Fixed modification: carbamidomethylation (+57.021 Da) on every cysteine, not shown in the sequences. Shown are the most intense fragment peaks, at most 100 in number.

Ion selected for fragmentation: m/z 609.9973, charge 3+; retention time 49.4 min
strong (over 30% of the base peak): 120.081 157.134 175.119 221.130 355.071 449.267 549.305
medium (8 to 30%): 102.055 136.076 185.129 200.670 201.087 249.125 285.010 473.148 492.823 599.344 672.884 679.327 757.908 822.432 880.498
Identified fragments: 175.119 = y1+ +R | 449.267 = y7++ | 549.305 = y9++ +AE | 757.908 = y13++ | 822.432 = y14++ +E | 185.129 = b2+ +LA | 880.498 = y7-NH3+ | 157.134 = a2+ | 201.087 = internal AE | 102.055 = imm. E | 120.081 = imm. F
Best match: LAEGNFVAEPLEINRR
Confidence in the match: 0.90
Precursor error: +3.4 ppm; Bond coverage: 5 of 15; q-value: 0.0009; Protein match: Methyl-accepting transducer domain-containing protein (HMPREF9195_00883, A0AA87TFC8); Location: 246-261; Residues the ladder does not order: L1-A2, G4-V7, A8-E9, P10-R15

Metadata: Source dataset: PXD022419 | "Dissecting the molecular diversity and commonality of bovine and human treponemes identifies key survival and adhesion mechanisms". Sample details: material: cell pellet. The peptides come from proteins digested with trypsin. Acquisition instrument: Q Exactive.